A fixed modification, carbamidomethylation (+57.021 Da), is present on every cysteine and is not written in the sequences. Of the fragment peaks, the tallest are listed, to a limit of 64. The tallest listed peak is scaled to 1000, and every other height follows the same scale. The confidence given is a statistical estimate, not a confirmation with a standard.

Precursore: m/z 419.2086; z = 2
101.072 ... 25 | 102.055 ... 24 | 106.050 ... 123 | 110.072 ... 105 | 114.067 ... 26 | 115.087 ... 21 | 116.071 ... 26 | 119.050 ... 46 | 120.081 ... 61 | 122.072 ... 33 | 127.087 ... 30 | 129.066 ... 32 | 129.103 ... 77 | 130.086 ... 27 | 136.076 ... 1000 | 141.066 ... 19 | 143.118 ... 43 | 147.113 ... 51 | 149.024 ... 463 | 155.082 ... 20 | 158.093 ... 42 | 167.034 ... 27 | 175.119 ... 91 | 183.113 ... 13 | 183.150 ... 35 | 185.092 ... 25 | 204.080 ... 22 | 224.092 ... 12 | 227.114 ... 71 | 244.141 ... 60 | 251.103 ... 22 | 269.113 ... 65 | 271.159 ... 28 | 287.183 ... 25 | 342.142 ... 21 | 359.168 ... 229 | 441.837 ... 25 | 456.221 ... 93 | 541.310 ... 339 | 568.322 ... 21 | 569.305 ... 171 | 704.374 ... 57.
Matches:
  SRDPIYS (prob. 98%)
PTMs: none
Formula: C36H56N10O13
Error: -0.2 ppm
Precursor neutral mass: 836.403 Da
Stretches of unproven order: S1-R2
Fragment annotation:
ion	m/z
y_1	106.05
y_2	269.11
b_2	244.14
b_3	359.17
b_4	456.22
b_5	569.31
y_2-H2O	251.10
b_2-NH3	227.11
b_3-NH3	342.14
a_5	541.31
immonium Y	136.08

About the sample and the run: Peptides were produced with trypsin as the protease.